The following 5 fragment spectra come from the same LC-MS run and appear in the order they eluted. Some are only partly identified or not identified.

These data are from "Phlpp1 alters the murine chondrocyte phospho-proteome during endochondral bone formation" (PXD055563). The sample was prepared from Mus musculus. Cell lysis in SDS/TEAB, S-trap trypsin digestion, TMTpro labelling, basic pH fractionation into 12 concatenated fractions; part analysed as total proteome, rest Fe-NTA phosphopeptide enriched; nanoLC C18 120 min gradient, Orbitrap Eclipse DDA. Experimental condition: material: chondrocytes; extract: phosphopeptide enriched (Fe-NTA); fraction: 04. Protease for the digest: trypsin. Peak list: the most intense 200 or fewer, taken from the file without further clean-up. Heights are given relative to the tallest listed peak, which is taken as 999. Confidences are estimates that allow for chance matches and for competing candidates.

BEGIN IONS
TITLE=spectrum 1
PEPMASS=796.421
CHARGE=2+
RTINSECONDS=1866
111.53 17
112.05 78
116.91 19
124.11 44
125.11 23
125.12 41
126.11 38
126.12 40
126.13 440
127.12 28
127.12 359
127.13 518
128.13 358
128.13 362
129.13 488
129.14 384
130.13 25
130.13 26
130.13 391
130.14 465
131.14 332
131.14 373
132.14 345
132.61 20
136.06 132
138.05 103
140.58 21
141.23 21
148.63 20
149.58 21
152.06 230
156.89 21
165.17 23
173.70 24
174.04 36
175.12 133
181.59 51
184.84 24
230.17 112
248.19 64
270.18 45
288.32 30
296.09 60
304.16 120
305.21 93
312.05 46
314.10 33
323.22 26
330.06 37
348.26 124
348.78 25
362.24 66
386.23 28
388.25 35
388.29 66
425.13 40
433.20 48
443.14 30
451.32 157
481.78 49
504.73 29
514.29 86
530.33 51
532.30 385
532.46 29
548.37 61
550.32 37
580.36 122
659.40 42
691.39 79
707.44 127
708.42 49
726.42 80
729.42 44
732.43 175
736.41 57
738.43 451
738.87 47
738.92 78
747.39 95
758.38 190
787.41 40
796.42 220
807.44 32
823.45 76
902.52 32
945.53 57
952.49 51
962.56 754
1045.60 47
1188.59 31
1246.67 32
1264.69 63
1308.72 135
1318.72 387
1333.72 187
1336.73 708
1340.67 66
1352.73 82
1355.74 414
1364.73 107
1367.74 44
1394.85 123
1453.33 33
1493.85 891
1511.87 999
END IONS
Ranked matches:
  (tmtpro)-GST(ph)PK(tmtpro)EER [very strong, 99%]
Mods: a TMTpro tag on the N-terminus, phosphorylation on T3 and a TMTpro tag on K5
Protein's organism: Mus musculus
Annotation: 962.56 = y5+ | 127.13 = tag reporter | 129.13 = tag reporter | 130.14 = tag reporter | 126.13 = tag reporter | 130.13 = tag reporter | 532.30 = b3-H3PO4+ | 129.14 = tag reporter | 131.14 = tag reporter | 128.13 = tag reporter | 127.12 = tag reporter | 128.13 = tag reporter | 132.14 = tag reporter | 131.14 = tag reporter | 796.42 = precursor++ | 175.12 = y1+ | 304.16 = y2+ | 305.21 = intact tag | 362.24 = b1+ | 945.53 = y5-NH3+ | 481.78 = y5++ | 433.20 = y3+ | 1045.60 = y6-H3PO4+ | 126.12 = tag reporter | 787.41 = precursor-H2O++ | 130.13 = tag reporter

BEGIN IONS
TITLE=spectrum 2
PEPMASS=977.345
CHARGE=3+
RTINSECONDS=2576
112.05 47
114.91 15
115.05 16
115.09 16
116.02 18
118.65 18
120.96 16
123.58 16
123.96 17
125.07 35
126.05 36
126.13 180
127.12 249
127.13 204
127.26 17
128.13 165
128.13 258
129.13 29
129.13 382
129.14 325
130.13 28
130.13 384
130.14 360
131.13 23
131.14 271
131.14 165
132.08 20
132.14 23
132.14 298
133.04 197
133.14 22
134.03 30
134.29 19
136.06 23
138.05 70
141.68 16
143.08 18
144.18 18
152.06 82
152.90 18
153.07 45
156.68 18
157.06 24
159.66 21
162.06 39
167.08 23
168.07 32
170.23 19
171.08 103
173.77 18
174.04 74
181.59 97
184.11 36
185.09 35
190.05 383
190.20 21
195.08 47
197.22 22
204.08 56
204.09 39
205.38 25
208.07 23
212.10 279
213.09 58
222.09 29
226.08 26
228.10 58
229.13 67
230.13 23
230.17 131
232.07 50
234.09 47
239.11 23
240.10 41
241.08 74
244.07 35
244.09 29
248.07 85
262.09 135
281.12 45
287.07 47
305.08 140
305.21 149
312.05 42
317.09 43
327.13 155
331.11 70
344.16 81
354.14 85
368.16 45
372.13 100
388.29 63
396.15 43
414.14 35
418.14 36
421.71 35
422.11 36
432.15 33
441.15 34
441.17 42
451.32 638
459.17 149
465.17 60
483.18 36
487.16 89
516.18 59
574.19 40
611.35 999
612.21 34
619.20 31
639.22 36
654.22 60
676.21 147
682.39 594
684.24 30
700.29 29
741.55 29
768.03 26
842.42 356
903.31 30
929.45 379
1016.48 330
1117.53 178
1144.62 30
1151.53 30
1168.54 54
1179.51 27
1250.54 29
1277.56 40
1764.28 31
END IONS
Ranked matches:
  (ac)-M(ox)DPNC(cam)SC(cam)STGGS(ph)C(cam)TC(cam)TSSC(cam)AC(cam)K(tmtpro) [very weak, 30%]
  (ac)-M(ox)DPNC(cam)SC(cam)S(ph)TGGSC(cam)TC(cam)TSSC(cam)AC(cam)K(tmtpro) [very weak, 25%]
  (ac)-M(ox)DPNC(cam)S(ph)C(cam)STGGSC(cam)TC(cam)TSSC(cam)AC(cam)K(tmtpro) [very weak, 20%]
  (ac)-M(ox)DPNC(cam)SC(cam)ST(ph)GGSC(cam)TC(cam)TSSC(cam)AC(cam)K(tmtpro) [very weak, 10%]
Protein's organism: Mus musculus
Annotation, taking the likeliest candidate: 611.35 = y2+ | 451.32 = y1+ | 682.39 = y3+ | 130.13 = tag reporter | 190.05 = b1+ | 129.13 = tag reporter | 929.45 = y5+ | 130.14 = tag reporter | 842.42 = y4+ | 1016.48 = y6+ | 129.14 = tag reporter | 132.14 = tag reporter | 212.10 = int. PN | 131.14 = tag reporter | 128.13 = tag reporter | 127.12 = tag reporter | 127.13 = tag reporter | 133.04 = imm. C(cam) | 126.13 = tag reporter | 1117.53 = y7+ | 131.14 = tag reporter | 128.13 = tag reporter | 327.13 = int. DPN | 305.21 = intact tag | 459.17 = int. PNC(cam)S | 676.21 = b5+ | 305.08 = b2+ | 262.09 = int. C(cam)T | 372.13 = int. PNC(cam) | 487.16 = int. DPNC(cam) | 248.07 = int. C(cam)S | 241.08 = b2-CH4SO+ | 516.18 = b4+ | 213.09 = int. DP | 204.08 = int. C(cam)A-CO | 232.07 = int. C(cam)A | 287.07 = b2-H2O+ | 234.09 = int. C(cam)T-CO | 1277.56 = y8+ | 162.06 = a1+ | 184.11 = int. PN-CO | 422.11 = int. C(cam)TC(cam) | 185.09 = int. DP-CO | 421.71 = y4++ | 244.07 = int. C(cam)T-H2O | 612.21 = b5-CH4SO+ | 619.20 = int. PNC(cam)SC(cam) | 129.13 = tag reporter | 130.13 = tag reporter | 132.14 = tag reporter | 131.13 = tag reporter | 133.14 = tag reporter | 115.05 = int. GG

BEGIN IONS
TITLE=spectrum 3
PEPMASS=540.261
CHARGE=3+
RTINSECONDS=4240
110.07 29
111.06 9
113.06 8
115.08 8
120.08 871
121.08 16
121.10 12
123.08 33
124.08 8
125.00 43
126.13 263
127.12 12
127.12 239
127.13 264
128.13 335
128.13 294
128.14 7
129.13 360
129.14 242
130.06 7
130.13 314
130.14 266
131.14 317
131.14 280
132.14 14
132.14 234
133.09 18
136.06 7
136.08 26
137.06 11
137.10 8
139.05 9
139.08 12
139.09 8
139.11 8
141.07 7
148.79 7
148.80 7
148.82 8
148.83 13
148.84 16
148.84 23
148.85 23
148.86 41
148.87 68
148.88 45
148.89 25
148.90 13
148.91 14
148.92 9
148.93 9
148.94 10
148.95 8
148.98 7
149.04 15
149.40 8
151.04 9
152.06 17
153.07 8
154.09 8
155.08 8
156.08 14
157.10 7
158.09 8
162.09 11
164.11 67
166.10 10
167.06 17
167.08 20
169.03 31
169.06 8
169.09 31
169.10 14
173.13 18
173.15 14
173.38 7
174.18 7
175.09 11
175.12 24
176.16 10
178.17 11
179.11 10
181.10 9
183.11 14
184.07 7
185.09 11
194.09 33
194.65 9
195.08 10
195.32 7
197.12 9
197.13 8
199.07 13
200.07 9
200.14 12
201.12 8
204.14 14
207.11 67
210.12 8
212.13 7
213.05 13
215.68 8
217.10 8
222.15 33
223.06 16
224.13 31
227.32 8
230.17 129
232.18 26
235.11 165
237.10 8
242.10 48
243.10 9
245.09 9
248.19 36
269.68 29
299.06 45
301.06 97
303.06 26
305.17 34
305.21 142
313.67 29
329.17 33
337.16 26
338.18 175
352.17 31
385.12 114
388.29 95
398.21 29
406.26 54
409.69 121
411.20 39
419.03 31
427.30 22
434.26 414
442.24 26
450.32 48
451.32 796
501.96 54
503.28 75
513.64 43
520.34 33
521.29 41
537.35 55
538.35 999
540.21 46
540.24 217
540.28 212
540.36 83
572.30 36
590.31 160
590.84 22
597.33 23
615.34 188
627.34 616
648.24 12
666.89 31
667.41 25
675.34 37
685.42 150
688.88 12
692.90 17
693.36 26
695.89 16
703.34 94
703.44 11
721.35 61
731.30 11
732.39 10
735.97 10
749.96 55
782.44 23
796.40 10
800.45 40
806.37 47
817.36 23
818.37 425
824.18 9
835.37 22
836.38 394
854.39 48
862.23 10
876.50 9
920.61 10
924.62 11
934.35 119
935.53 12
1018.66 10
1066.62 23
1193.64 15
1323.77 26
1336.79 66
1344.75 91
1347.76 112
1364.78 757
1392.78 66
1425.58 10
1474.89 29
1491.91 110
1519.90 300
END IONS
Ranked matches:
  (tmtpro)-ESS(ph)MDFSK(tmtpro) [strong, 95%]
Mods: a TMTpro tag on the N-terminus, phosphorylation on S3 and a TMTpro tag on K8
Protein's organism: Mus musculus
Annotation: 538.35 = y2+ | 120.08 = imm. F | 451.32 = y1+ | 434.26 = b1+ | 836.38 = b5-H3PO4+ | 129.13 = tag reporter | 128.13 = tag reporter | 131.14 = tag reporter | 130.13 = tag reporter | 128.13 = tag reporter | 131.14 = tag reporter | 130.14 = tag reporter | 127.13 = tag reporter | 126.13 = tag reporter | 129.14 = tag reporter | 127.12 = tag reporter | 132.14 = tag reporter | 235.11 = int. FS | 590.31 = b3-H3PO4+ | 685.42 = y3+ | 305.21 = intact tag | 934.35 = b5+ | 503.28 = b2-H2O+ | 207.11 = int. FS-CO | 721.35 = b4-H3PO4+ | 406.26 = a1+ | 521.29 = b2+ | 800.45 = y4+ | 520.34 = y2-H2O+ | 269.68 = y2++ | 667.41 = y3-H2O+ | 782.44 = y4-H2O+ | 121.08 = imm. F isotope | 132.14 = tag reporter | 127.12 = tag reporter | 217.10 = int. FS-H2O | 128.14 = tag reporter

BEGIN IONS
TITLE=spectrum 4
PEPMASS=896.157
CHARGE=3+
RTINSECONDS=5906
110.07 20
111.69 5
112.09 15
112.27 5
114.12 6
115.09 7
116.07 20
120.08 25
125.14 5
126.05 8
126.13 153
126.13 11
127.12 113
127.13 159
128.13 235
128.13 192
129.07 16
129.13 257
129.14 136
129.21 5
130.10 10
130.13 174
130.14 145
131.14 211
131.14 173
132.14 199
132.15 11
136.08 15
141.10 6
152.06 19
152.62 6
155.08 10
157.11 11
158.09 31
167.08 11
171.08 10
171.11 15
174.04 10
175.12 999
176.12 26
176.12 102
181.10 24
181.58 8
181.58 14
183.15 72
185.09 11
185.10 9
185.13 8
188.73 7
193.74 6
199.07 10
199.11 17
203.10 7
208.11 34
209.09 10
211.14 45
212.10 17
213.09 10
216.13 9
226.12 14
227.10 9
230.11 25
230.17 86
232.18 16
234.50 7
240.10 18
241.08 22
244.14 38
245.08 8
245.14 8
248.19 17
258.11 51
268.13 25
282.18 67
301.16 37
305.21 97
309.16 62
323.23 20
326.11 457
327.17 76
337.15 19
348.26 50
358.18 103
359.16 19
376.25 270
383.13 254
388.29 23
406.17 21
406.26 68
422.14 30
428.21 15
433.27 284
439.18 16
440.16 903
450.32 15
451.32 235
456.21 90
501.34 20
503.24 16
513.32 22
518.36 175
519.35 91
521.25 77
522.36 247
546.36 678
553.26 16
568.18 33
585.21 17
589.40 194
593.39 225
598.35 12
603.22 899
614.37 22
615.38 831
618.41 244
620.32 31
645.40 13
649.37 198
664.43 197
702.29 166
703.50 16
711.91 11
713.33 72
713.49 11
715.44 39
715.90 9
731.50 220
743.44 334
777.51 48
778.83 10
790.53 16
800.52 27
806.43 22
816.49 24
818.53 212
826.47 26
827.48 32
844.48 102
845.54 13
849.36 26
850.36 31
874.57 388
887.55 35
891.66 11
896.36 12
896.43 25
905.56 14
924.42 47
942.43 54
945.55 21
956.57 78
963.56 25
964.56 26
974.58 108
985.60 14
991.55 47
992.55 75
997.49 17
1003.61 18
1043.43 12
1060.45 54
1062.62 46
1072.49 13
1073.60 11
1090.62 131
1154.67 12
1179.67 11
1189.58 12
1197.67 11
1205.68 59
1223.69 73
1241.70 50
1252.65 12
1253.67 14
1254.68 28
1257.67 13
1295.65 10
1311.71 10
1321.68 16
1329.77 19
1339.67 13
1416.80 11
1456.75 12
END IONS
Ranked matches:
  (tmtpro)-TLVLSSS(ph)PTSPTQEPLAAAK(tmtpro) [moderate, 65%]
  (tmtpro)-TLVLSS(ph)SPTSPTQEPLAAAK(tmtpro) [very weak, 15%]
  (tmtpro)-TLVLSSSPTS(ph)PTQEPLAAAK(tmtpro) [very weak, 10%]
Protein's organism: Mus musculus
Annotation, taking the likeliest candidate: 874.57 = y6+ | 129.13 = tag reporter | 522.36 = y2+ | 618.41 = b3+ | 451.32 = y1+ | 128.13 = tag reporter | 593.39 = y3+ | 731.50 = b4+ | 818.53 = b5+ | 131.14 = tag reporter | 132.14 = tag reporter | 664.43 = y4+ | 128.13 = tag reporter | 130.13 = tag reporter | 131.14 = tag reporter | 127.13 = tag reporter | 126.13 = tag reporter | 130.14 = tag reporter | 129.14 = tag reporter | 127.12 = tag reporter | 974.58 = b7-H3PO4+ | 305.21 = intact tag | 519.35 = b2+ | 456.21 = int. PTQE | 327.17 = int. PTQ | 406.26 = b1+ | 282.18 = int. PLA | 309.16 = int. PTQ-H2O | 777.51 = y5+ | 887.55 = b6-H2O+ | 800.52 = b5-H2O+ | 501.34 = b2-H2O+ | 1329.77 = y10+ | 359.16 = int. TQE | 1003.61 = y7+ | 790.53 = a5+ | 703.50 = a4+ | 553.26 = int. PTQEP | 905.56 = b6+ | 985.60 = y7-H2O+ | 1339.67 = b10-H2O+ | 1252.65 = b9-H2O+ | 132.15 = tag reporter | 713.49 = b4-H2O+ | 126.13 = tag reporter | 1416.80 = y11+

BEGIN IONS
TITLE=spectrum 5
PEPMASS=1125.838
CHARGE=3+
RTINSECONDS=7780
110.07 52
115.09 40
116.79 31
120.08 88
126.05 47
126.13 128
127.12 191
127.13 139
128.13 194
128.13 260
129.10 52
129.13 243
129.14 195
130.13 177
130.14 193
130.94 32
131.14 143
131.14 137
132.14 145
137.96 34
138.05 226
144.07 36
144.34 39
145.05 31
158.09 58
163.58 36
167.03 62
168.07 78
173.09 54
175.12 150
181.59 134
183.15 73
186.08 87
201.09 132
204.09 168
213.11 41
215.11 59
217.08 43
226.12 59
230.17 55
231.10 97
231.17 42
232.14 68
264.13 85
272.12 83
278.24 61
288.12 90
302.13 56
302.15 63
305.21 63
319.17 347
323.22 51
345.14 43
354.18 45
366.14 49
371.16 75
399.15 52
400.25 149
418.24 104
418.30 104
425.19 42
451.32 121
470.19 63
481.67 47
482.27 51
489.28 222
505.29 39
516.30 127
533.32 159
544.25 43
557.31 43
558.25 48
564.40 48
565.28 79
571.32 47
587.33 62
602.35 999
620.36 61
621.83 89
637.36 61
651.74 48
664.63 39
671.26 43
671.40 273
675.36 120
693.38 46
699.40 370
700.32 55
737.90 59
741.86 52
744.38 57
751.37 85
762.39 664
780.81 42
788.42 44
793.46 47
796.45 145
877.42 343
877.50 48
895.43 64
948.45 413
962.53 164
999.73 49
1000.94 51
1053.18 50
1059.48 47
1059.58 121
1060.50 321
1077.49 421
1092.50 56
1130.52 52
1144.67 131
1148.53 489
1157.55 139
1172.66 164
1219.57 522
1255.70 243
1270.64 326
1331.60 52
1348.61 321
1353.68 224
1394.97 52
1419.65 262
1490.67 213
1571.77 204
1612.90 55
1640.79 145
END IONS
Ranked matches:
  (tmtpro)-LDS(ph)PPPS(ph)PITEASEAAEAAEADSWAVSGR [very strong, 99%]
Mods: a TMTpro tag on the N-terminus, phosphorylation on S3 and phosphorylation on S7
Protein's organism: Mus musculus
Annotation: 602.35 = b3-H3PO4+ | 762.39 = y7+ | 1219.57 = y12+ | 1148.53 = y11+ | 1077.49 = y10+ | 948.45 = y9+ | 699.40 = b4-H3PO4+ | 319.17 = y3+ | 877.42 = y8+ | 1270.64 = b9-H3PO4+ | 1348.61 = y13+ | 1060.50 = b7-H3PO4+ | 1419.65 = y14+ | 128.13 = tag reporter | 129.13 = tag reporter | 489.28 = y5+ | 1490.67 = y15+ | 1571.77 = b12-H3PO4+ | 129.14 = tag reporter | 128.13 = tag reporter | 130.14 = tag reporter | 127.12 = tag reporter | 130.13 = tag reporter | 533.32 = b2+ | 175.12 = y1+ | 132.14 = tag reporter | 796.45 = b5-H3PO4+ | 131.14 = tag reporter | 1157.55 = b8-H3PO4+ | 127.13 = tag reporter | 131.14 = tag reporter | 201.09 = int. EA | 126.13 = tag reporter | 675.36 = y6+ | 418.30 = b1+ | 418.24 = y4+ | 231.10 = int. TE | 288.12 = int. EAS | 272.12 = int. EAA | 232.14 = y2+ | 302.15 = y3-NH3+ | 305.21 = intact tag | 215.11 = y2-NH3+ | 158.09 = y1-NH3+ | 744.38 = y7-H2O+ | 302.13 = int. TEA | 700.32 = b3+ | 173.09 = int. EA-CO | 1130.52 = y11-H2O+ | 1059.48 = y10-H2O+ | 217.08 = int. SE